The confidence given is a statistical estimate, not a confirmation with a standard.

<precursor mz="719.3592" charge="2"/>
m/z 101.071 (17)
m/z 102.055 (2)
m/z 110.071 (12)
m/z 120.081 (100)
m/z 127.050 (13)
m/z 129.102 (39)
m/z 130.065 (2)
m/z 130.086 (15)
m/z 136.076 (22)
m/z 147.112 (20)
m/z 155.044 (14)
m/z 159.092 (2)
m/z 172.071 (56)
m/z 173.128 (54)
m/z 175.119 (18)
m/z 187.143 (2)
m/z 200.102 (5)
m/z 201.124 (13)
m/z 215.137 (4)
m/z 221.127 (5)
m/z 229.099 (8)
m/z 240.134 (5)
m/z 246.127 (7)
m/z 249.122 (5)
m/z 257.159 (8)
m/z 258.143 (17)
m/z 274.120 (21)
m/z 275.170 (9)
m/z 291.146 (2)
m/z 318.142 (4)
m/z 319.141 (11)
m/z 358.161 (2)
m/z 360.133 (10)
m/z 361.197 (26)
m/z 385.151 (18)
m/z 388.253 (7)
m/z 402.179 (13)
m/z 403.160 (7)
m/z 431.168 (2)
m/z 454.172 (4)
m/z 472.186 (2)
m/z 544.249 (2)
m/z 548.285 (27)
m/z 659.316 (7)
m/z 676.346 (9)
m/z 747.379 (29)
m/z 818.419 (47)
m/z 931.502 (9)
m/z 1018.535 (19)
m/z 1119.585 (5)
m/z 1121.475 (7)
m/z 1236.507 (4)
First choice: GNFTSIAAQC[+57.0215]LQK
Posterior probability: 99%
PTMs: carbamidomethylation on C10 | Matched intensity: 79% | Bond coverage: 11 of 12 | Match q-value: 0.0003 | Order taken from the database: G1-N2
Ions assigned: 101.071 imm. Q; 120.081 imm. F; 129.102 y1-H2O; 130.086 y1-NH3; 147.112 y1; 155.044 b2-NH3; 172.071 b2; 173.128 SI-CO internal; 200.102 AQ internal; 201.124 SI internal; 221.127 FT-CO internal; 246.127 C[+57.0215]L-CO internal; 249.122 FT internal; 257.159 y2-H2O; 258.143 y2-NH3; 274.120 C[+57.0215]L internal; 275.170 y2; 291.146 a3; 319.141 b3; 360.133 AQC[+57.0215] internal; 388.253 y3; 402.179 b4-H2O; 403.160 b4-NH3; 431.168 AAQC[+57.0215] internal; 548.285 y4; 659.316 y5-NH3; 676.346 y5; 747.379 y6; 818.419 y7; 931.502 y8; 1018.535 y9; 1119.585 y10

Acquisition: The sample comes from Arabidopsis thaliana. The proteins had been digested by trypsin. Spectrometer: Q Exactive.